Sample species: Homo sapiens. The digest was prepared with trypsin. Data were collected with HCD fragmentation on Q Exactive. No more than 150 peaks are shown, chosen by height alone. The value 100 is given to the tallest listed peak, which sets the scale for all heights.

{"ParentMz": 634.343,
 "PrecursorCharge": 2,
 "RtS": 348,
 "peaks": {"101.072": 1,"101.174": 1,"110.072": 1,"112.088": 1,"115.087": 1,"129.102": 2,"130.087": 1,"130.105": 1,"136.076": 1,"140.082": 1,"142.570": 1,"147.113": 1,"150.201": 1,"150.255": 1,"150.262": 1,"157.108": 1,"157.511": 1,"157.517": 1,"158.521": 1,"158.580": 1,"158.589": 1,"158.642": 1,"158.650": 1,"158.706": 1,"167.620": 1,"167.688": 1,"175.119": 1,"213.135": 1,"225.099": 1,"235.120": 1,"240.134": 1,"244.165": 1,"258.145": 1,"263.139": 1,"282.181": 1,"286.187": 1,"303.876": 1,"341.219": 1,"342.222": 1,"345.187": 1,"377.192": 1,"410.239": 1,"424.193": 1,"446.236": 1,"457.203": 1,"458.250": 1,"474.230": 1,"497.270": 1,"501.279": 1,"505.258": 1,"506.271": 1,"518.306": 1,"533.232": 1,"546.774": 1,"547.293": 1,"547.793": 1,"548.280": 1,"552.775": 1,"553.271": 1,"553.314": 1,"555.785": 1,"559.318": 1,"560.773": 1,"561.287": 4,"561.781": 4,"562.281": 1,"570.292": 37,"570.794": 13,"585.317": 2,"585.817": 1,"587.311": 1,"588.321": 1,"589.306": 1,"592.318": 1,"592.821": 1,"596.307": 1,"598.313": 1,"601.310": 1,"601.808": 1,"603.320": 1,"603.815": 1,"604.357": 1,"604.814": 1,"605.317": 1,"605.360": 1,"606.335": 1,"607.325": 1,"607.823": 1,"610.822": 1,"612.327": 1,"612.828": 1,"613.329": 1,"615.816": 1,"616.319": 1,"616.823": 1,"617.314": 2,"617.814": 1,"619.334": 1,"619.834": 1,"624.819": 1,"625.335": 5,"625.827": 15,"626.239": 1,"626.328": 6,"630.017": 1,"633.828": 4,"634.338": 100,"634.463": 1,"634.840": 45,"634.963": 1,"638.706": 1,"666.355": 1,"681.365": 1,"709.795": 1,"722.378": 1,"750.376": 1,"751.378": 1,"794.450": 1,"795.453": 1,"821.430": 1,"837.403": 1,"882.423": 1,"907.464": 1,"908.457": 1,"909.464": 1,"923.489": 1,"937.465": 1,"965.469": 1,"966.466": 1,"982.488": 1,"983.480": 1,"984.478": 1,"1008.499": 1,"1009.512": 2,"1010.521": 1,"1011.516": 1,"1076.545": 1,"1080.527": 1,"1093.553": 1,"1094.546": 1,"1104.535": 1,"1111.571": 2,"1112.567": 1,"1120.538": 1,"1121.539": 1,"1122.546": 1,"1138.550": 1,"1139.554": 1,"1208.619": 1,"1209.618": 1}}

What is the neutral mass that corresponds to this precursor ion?
The neutral mass is 1266.671 Da, from (m/z − 1.00728) × 2.

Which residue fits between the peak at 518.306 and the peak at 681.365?
Here the gap is 163.059, a match for tyrosine (Y) with its residue mass of 163.063.

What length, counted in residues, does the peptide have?
10 residues.

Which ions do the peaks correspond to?
- y(1) +K, 147.113
- y(4) +SQR, 518.306
- y(5) +Y, 681.365
- y(6) +I, 794.450
- y(7) +E, 923.489
- y(9) +TS, 1111.571
- b(3) +RTS, 345.187
- b(4) +E, 474.230
- b(5) +I, 587.311
- b(6) +Y, 750.376
- b(7) +S, 837.403
- b(8) +Q, 965.469
- b(9)++ +R, 561.287
- y(1)-H2O, 129.102
- y(1)-NH3, 130.087
- y(2)-NH3, 286.187
- y(4)-NH3, 501.279
- y(9)-H2O, 1093.553
- b(4)-NH3, 457.203
- b(5)-NH3, 570.292
- b(9)-NH3, 1104.535
- b(9)-NH3++, 552.775
- a(4), 446.236
- a(5), 559.318
- a(6), 722.378
- a(8), 937.465
- p-H2O++, 625.335
- p-NH3++, 625.827
- p++, 634.338
- imm. Q, 101.072
- imm. R-NH3, 112.088
- imm. Y, 136.076
- y(1)-H2O 13C, 130.105
- p-NH3++ 13C, 626.328
- p++ 13C, 634.840
- b(6) 13C, 751.378
- y(6) 13C, 795.453
- b(8) 13C, 966.466
- y(9) 13C, 1112.567

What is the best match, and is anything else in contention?
RTSEIYSQRK
Estimated confidence: high, 99%

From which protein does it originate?
Nebulette (NEBL, O76041), residues 550 to 559.

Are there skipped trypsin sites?
The sequence shows 2: after R1 and R9.

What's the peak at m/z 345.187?
The ion observed at m/z 345.187 is b(3). It represents the first 3 residues (RTS), charge 1+.

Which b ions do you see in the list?
b3, b4, b5, b6, b7, b8 and b9.